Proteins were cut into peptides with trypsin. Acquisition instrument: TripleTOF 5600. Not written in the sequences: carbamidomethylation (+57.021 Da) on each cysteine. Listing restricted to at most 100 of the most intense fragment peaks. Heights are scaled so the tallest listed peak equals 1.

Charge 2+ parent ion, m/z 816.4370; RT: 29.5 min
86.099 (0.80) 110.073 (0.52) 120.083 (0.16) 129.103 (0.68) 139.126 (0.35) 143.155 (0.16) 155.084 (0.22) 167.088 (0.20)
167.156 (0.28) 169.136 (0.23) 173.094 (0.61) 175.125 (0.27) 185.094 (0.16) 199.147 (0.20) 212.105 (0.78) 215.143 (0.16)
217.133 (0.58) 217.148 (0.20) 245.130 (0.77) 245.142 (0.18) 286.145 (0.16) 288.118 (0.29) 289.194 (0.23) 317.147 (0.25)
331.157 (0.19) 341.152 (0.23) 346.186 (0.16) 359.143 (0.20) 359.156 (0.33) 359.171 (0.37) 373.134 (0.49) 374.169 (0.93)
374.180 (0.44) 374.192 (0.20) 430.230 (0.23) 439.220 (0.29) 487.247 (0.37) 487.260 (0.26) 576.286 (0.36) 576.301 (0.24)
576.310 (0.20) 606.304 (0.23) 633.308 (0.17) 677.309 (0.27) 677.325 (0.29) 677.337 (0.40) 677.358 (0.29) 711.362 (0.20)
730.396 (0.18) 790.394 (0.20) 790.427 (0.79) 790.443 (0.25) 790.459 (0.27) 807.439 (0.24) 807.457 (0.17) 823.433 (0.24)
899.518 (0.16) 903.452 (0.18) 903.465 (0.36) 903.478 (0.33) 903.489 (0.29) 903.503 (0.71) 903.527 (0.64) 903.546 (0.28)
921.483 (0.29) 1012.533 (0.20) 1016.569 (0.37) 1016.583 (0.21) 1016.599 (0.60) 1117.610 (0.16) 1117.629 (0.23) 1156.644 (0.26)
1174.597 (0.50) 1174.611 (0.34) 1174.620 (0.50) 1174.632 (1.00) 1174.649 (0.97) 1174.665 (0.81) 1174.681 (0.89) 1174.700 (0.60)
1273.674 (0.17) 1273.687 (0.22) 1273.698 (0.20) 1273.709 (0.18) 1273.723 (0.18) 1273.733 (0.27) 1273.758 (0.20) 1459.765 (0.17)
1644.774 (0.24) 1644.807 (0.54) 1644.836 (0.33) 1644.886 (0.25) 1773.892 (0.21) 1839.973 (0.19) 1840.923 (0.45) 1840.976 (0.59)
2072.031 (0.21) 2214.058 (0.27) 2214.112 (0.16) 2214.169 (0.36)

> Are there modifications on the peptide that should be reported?
No.

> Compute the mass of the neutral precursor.
1630.859 Da, the result of (m/z minus 1.00728) times 2.

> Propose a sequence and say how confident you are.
{"ATGEVGTLLITHYTR": 0.99}

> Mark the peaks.
576.286 [y4+] | 677.337 [y5+] | 790.427 [y6+] | 903.503 [y7+] | 1016.583 [y8+] | 1117.629 [y9+] | 1174.665 [y10+] | 1273.723 [y11+] | 1459.765 [y13+] | 730.396 [y13++] | 173.094 [b2+] | 359.156 [b4+] | 1156.644 [y10-H2O+] | 155.084 [b2-H2O+] | 212.105 [b3-H2O+] | 341.152 [b4-H2O+] | 711.362 [b8-H2O+] | 807.439 [p-H2O++] | 288.118 [internal TGE] | 86.099 [imm(L/I)] | 110.073 [imm(H)]

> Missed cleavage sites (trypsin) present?
None.

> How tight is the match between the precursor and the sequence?
The computed m/z is 816.4412; the error is therefore -5.2 ppm.

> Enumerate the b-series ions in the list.
b2 and b4.

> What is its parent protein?
Fe-S cluster assembly ATPase SufC (sufC, A0A927BMB5), residues 195 to 209 (not unique: other genes encoding it, 1).